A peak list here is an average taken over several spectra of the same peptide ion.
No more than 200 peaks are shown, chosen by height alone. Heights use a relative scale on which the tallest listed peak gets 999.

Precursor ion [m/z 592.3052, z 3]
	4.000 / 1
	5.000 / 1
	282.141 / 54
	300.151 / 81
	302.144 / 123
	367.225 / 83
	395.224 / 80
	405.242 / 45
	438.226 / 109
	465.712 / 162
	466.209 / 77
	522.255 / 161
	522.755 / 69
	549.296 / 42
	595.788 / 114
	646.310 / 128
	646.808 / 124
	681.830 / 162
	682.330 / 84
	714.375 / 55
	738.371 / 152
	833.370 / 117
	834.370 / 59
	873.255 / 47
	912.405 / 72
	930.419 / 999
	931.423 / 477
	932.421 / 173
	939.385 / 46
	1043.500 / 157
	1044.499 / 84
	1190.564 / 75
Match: EAVLATFLPEEHGSFK
Probability: 99%
Runners-up: n/a
Chemical formula: C82H123N19O25 | Monoisotopic mass: 1773.8938 Da | Intensity explained: 91% | Bond coverage: 8 of 15
Annotated peaks:
  438.23 y4
  833.37 y7
  930.42 y8
  465.71 y8^2
  1043.50 y9
  522.26 y9^2
  1190.56 y10
  595.79 y10^2
  646.31 y11^2
  681.83 y12^2
  738.37 y13^2
  300.15 b3
  912.41 y8-H2O
  282.14 b3-H2O
  395.22 b4-H2O
  714.38 b7-H2O
  466.21 y8^2+i
  522.76 y9^2+i
  646.81 y11^2+i
  682.33 y12^2+i
  834.37 y7+i
  931.42 y8+i
  932.42 y8+2i
  1044.50 y9+i

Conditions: The sample under study is from Zea mays. Fragmentation used: CID.